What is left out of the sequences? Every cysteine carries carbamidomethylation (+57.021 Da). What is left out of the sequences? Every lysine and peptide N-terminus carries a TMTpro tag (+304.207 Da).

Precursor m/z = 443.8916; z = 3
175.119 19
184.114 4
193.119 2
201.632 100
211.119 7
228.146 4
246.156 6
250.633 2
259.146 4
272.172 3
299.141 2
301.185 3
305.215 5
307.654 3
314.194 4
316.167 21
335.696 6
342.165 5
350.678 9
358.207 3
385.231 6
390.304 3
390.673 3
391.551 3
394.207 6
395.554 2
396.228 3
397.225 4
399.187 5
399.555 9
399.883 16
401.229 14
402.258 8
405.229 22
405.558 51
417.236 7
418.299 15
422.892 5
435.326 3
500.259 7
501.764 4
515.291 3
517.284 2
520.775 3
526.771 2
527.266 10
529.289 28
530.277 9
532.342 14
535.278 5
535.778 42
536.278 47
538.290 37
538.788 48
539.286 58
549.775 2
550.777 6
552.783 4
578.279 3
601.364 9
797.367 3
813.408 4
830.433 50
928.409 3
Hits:
* LNS[Phospho]NDARR (near certain, 99%)
Modified residues: phosphorylation on S3 | Theoretical neutral mass: 1328.6523 Da | Mass error: +0.5 ppm | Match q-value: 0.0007 | Stretches of unproven order: A6-R7
Peak labels: [(175.119, "y1"), (193.119, "y3-NH3^2"), (201.632, "y3^2"), (250.633, "y4-NH3^2"), (259.146, "y4^2"), (305.215, "intact tag"), (307.654, "y5-NH3^2"), (314.194, "y2-NH3"), (316.167, "y5^2"), (350.678, "y6-H3PO4^2"), (385.231, "y3-NH3"), (390.304, "a1"), (402.258, "y3"), (418.299, "b1"), (500.259, "y4-NH3"), (517.284, "y4"), (529.289, "b7-H3PO4^2"), (532.342, "b2"), (578.279, "b7^2"), (601.364, "b3-H3PO4"), (830.433, "b5-H3PO4"), (928.409, "b5")]

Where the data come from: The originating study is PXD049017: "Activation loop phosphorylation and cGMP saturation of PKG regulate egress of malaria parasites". Organism of origin: Plasmodium falciparum 3D7. Sample conditions: strain: 3D7; material: schizonts; treatment: compound 2 for 2 h then washout for 15 min; extract: phosphopeptides (SMOAC TiO2 and Fe-NTA), high pH reversed-phase fraction; tmt mix: PKG-GFP control, pkg T695A and pkg T695E lines (rapamycin treated), 3 biological x 2 technical replicates; fraction: 4. Proteolytic enzyme: trypsin. Spectra from Orbitrap Eclipse, fragmentation method CID.